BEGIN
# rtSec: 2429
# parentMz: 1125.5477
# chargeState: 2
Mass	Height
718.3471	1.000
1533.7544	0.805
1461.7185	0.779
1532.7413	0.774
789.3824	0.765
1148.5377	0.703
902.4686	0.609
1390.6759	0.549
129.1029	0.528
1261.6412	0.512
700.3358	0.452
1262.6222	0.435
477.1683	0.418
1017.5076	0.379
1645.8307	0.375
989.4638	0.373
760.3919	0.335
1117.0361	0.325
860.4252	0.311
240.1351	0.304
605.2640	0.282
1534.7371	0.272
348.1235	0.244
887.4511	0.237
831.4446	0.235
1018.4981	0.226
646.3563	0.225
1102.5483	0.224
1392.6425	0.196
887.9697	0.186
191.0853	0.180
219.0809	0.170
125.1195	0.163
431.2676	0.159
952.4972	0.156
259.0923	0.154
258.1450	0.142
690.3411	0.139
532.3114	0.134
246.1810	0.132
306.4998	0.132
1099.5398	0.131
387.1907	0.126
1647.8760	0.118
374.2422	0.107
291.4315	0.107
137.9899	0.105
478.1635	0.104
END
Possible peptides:
1. SMEEKLAAEIMDAANNTGGAVK, 0.99
Modified residues: none; Calculated monoisotopic mass: 2249.0668 Da; Cleavages seen: 18 of 21; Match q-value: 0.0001; Protein: Small ribosomal subunit protein uS7 (rpsG, A0A1M6LYQ8); Precursor neutral mass: 2249.081 Da; Residues whose order the peaks leave open: S1-M2, G19-A20, V21-K22
Labelled peaks:
246.1810 y2
374.2422 y4
431.2676 y5
532.3114 y6
646.3563 y7
760.3919 y8
831.4446 y9
902.4686 y10
1017.5076 y11
1148.5377 y12
1261.6412 y13
1390.6759 y14
1461.7185 y15
1532.7413 y16
1645.8307 y17
887.4511 y18++
219.0809 b2
348.1235 b3
477.1683 b4
605.2640 b5
718.3471 b6
789.3824 b7
860.4252 b8
989.4638 b9
1102.5483 b10
129.1029 y1-H2O
700.3358 b6-H2O
191.0853 a2
1117.0361 p-NH3++
240.1351 int(EK-H2O)
258.1450 int(EK)
259.0923 int(EE)
387.1907 int(EEK)
1533.7544 y16 iso1

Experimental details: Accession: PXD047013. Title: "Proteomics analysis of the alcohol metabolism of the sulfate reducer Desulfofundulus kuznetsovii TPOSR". Sample origin: Desulfofundulus sp. TPOSR. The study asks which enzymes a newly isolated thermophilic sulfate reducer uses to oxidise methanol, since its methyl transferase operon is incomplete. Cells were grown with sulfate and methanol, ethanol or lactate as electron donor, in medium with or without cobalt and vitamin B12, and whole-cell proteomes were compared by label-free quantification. Sample conditions: strain: TPOSR (DSM 110707); genome: GCF_011393055.1; material: cells; treatment: lactate (20 mM) as electron donor; time: mid-exponential phase. Proteins were digested with trypsin. Data were collected with HCD fragmentation on Orbitrap Exploris 480.